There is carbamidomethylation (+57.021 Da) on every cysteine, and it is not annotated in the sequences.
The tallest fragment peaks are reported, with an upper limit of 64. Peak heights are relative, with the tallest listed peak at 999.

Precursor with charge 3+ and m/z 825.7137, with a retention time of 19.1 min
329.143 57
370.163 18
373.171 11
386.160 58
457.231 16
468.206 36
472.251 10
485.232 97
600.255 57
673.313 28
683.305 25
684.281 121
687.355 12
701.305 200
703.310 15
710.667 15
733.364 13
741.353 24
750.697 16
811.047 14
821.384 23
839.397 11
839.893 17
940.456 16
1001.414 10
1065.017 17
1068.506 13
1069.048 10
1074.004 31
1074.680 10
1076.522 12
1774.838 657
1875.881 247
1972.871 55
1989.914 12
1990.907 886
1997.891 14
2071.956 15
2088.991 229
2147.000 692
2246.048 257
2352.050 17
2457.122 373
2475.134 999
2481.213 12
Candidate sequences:
1. DNVGVDTPPDTPAQATHNGENGIR | 90%
Formula: C101H159N33O40 | Calculated mass: 2474.1422 Da | Precursor error: -9.3 ppm | Matched intensity: 84% | Bond coverage: 9 of 23 | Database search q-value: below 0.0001 | Observed mass: 2474.119 Da | Residues whose order the peaks leave open: D1-N2, P9-D10, T11-Q14, A15-R24
Annotation:
329.143 b3
373.171 int GVDT
386.160 b4
468.206 b5-NH3
485.232 b5
600.255 b6
673.313 a7
683.305 b7-H2O
684.281 b7-NH3
701.305 b7
733.364 y14++
741.353 y7-H2O
839.397 y16++
839.893 y16++ 13C
1068.506 y10
1074.004 y21++
1774.838 y17
1875.881 y18
1972.871 y19-H2O
1990.907 y19
2071.956 y20-H2O
2147.000 y21
2246.048 y22
2475.134 parent

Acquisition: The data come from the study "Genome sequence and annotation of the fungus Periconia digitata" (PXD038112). The specimen is from Periconia digitata. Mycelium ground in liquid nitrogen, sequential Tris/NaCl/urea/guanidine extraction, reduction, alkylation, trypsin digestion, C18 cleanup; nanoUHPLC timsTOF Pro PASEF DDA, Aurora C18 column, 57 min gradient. Experimental condition: strain: Y3 (CNCM I-4278); material: mycelium. Enzyme: trypsin. The instrument was timsTOF Pro.